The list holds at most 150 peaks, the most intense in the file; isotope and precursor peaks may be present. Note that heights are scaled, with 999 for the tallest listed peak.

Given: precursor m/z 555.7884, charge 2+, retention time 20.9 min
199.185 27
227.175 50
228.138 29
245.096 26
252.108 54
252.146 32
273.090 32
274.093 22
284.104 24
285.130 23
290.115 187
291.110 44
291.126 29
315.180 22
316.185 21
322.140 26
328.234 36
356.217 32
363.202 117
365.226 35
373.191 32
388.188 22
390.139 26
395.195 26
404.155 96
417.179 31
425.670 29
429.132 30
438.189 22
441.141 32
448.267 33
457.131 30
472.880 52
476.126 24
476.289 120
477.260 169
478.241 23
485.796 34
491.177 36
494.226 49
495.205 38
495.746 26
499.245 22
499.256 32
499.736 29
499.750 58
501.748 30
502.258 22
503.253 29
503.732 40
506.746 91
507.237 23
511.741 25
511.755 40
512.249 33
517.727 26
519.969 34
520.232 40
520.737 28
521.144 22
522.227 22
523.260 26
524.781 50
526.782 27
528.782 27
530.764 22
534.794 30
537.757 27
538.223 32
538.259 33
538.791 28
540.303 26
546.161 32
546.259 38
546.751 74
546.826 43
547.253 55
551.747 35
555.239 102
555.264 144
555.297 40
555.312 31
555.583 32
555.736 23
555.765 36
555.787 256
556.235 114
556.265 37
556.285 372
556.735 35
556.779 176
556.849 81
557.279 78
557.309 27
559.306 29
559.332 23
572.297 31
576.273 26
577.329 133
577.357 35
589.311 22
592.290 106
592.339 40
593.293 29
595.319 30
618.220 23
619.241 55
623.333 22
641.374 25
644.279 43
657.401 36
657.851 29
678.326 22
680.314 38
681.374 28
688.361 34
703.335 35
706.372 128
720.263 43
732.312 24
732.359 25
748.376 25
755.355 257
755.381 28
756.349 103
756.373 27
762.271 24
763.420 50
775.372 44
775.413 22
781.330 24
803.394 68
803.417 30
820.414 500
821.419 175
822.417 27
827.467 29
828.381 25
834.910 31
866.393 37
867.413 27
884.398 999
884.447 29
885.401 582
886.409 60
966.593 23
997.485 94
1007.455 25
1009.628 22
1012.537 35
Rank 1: LLEYDTQTK [confident, 99%]
Mods: none
Error: +1.6 ppm
Explained intensity: 27%
From protein: Adipocyte plasma membrane-associated protein (APMAP, Q3T0E5)
Location: 238-246
Species: Bos taurus
Identified fragments: y7 884.398, y7 isotope 885.401, y6 755.355, parent++ 555.787, y5 592.290, y8 997.485, y7 2nd isotope 886.409, b2 227.175, y7-H2O 866.393, b3 356.217, y5 isotope 593.293, y8++ 499.245

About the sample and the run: organism=Bos taurus. Protein digestion was performed with trypsin. Instrument: timsTOF Pro.